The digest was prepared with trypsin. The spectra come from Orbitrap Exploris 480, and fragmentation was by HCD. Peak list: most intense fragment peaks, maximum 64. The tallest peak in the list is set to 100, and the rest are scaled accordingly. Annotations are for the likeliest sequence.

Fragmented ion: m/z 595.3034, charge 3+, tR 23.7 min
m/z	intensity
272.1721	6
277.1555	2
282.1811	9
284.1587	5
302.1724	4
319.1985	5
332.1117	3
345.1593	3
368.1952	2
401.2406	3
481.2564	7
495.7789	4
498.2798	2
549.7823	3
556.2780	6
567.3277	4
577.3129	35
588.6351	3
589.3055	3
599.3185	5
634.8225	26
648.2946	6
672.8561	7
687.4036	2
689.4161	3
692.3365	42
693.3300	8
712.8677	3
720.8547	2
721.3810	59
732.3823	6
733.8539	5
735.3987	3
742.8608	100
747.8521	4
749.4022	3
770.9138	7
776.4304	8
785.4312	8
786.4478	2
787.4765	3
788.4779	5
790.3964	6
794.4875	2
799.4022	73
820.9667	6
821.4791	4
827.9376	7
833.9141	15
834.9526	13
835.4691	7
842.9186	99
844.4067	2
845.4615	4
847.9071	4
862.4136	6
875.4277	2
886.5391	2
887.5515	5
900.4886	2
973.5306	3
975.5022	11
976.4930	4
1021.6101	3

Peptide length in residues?
Peptide length = 15 residues.

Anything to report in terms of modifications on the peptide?
Negative.

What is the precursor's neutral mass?
That works out to 1782.888 Da: (m/z − 1.00728) × 3.

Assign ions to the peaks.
{"272.17": "y2", "749.40": "y6", "495.78": "y8++", "577.31": "y9++", "634.82": "y10++", "692.34": "y11++", "742.86": "y12++", "799.40": "y13++", "842.92": "y14++", "401.24": "b4", "498.28": "y4-NH3", "732.38": "y6-NH3", "845.46": "y7-NH3", "973.53": "y8-NH3", "733.85": "y12-H2O++", "790.40": "y13-H2O++", "833.91": "y14-H2O++", "282.18": "b3-H2O", "589.31": "parent-H2O+++", "284.16": "int(SLT-H2O)", "302.17": "int(SLT)", "332.11": "int(TDD)"}

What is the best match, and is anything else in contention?
VSLTDDYQLSFSRPR [secure]

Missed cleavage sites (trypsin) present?
No.

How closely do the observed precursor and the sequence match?
The calculated value is m/z 595.3040, and the resulting error is -0.9 ppm.

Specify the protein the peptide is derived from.
Uncharacterized protein (HNV28_24490, A0A7Y4ILG0), residues 298 to 312; the same sequence is also encoded elsewhere (other genes: 2).